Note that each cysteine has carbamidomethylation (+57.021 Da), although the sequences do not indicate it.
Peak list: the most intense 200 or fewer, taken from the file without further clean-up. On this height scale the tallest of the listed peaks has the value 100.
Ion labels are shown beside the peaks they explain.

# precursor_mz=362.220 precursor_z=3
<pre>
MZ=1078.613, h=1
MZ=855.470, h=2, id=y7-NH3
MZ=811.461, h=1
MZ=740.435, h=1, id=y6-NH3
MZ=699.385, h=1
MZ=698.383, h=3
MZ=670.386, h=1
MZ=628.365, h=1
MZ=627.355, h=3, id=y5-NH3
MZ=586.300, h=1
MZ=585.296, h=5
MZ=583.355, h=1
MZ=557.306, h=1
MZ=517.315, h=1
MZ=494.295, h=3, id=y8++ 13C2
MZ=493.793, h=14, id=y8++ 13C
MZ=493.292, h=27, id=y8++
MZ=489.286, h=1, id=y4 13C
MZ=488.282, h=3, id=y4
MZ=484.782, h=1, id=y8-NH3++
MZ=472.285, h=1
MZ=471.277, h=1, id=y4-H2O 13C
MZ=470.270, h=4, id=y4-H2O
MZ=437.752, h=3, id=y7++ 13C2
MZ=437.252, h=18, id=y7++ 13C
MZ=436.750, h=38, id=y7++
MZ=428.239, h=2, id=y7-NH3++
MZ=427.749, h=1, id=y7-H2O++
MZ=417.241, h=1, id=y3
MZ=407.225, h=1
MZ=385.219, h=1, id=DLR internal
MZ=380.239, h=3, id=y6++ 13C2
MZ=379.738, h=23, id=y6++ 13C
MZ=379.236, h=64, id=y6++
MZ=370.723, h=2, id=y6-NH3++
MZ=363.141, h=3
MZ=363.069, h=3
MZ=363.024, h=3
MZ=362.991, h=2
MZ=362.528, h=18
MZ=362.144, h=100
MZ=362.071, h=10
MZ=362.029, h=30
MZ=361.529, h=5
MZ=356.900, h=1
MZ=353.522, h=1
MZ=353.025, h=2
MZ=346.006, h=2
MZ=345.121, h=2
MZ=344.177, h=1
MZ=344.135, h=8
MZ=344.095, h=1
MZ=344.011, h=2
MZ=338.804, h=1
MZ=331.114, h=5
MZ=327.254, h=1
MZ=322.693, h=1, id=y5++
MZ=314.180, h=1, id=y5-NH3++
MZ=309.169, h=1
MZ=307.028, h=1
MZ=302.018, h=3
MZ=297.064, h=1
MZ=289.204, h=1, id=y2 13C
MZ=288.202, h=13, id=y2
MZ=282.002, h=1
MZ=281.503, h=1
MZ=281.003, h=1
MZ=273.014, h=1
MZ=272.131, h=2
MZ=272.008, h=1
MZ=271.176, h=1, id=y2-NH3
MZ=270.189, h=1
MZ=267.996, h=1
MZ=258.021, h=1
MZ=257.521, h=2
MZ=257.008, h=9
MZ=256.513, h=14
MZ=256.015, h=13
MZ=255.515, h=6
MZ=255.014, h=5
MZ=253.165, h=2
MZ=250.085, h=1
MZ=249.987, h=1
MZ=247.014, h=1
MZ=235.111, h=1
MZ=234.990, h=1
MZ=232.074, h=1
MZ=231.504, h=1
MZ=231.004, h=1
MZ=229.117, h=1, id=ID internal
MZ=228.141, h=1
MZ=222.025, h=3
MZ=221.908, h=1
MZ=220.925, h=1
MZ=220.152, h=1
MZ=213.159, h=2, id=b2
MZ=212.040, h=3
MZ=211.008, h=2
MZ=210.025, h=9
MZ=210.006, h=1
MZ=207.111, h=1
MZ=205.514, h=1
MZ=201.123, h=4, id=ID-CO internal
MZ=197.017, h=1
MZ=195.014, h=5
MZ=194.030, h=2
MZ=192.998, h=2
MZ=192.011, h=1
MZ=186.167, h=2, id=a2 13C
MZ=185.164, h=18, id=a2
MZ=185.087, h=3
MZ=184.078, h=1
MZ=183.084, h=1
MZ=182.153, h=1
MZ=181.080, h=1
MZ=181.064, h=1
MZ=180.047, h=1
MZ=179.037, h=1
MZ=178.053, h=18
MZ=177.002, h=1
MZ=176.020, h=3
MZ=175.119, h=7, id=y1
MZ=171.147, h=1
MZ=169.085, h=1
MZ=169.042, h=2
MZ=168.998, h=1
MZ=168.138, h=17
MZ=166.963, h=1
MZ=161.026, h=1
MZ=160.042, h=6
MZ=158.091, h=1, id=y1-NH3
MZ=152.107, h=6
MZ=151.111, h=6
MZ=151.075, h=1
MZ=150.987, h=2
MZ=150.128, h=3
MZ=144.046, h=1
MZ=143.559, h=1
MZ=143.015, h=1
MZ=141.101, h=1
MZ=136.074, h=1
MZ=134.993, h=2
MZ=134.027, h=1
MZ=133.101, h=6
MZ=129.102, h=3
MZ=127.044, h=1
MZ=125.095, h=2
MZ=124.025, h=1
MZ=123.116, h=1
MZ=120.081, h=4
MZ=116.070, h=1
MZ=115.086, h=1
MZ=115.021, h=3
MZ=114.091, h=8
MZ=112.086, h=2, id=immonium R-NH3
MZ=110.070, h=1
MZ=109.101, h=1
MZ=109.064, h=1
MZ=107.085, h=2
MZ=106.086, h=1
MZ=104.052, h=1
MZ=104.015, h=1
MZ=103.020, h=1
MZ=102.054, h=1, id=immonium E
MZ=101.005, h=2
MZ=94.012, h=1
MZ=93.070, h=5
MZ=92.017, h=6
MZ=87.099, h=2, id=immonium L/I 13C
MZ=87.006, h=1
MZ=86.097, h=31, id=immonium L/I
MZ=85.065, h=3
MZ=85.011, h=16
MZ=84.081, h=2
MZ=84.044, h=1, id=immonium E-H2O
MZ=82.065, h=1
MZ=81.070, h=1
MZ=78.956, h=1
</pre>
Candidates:
* VIDLRAELR - almost certain
Modifications: none | Formula: C47H85N15O14 | Calculated monoisotopic mass: 1083.6400 Da | Explained intensity: 39% | Backbone bonds with an ion: 8 of 8 | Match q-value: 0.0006 | Source protein: Scaffold attachment factor B1 (SAFB, Q15424) | Organism: Homo sapiens | Residues the ladder does not order: none

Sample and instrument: The study's record names Homo sapiens and Mus musculus. Proteolysis was carried out with trypsin. The measurements were made on Q Exactive.